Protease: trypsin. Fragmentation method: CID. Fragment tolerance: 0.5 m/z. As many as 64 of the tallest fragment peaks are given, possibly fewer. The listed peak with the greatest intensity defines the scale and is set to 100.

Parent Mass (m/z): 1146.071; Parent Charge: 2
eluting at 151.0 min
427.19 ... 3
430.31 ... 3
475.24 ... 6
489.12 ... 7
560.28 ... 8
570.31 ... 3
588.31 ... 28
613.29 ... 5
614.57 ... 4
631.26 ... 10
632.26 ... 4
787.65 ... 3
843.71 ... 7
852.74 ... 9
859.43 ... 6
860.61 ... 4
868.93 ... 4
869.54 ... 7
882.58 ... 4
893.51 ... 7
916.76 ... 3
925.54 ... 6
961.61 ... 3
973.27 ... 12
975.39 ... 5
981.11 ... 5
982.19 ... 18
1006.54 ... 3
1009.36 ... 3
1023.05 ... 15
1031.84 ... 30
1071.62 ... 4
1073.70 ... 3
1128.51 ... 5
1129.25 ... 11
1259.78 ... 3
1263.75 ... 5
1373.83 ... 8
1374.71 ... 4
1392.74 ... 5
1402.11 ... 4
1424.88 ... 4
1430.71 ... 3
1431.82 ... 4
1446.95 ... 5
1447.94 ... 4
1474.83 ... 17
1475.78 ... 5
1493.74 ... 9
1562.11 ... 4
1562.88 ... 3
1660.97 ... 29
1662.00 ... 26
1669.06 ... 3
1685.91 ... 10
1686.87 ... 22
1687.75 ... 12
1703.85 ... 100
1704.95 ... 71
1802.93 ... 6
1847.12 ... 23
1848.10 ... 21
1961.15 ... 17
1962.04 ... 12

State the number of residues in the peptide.
Length: 19 residues.

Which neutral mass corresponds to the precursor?
2290.127 Da. Working: subtract the proton mass 1.00728 from the m/z, then multiply by 2.

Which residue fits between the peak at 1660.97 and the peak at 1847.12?
Gap 186.15: tryptophan (W), residue mass 186.08.

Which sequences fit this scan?
  FDILVPITEFDRDVWNTPN (almost certain, 99%)

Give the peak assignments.
427.19 y4-H2O
560.28 a5
570.31 b5-H2O
588.31 b5
613.29 y5-H2O
631.26 y5
632.26 y5 13C
852.74 y14(2+)
882.58 b8-NH3
1031.84 b17(2+)
1263.75 y10
1392.74 y11
1446.95 b12
1447.94 b12 13C
1493.74 y12
1660.97 b14
1662.00 b14 13C
1685.91 y14-H2O
1686.87 y14-NH3
1687.75 y14-NH3 13C
1703.85 y14
1704.95 y14 13C
1802.93 y15
1847.12 b15
1848.10 b15 13C
1961.15 b16
1962.04 b16 13C

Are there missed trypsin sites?
1, after R12.

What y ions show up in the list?
y5, y10, y11, y12, y14 and y15.

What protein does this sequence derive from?
D-alanyl carrier protein (dltC, P39579), residues 50 to 68.

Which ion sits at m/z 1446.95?
The signal at m/z 1446.95 is annotated b12: the first 12 residues (FDILVPITEFDR), charge 1+.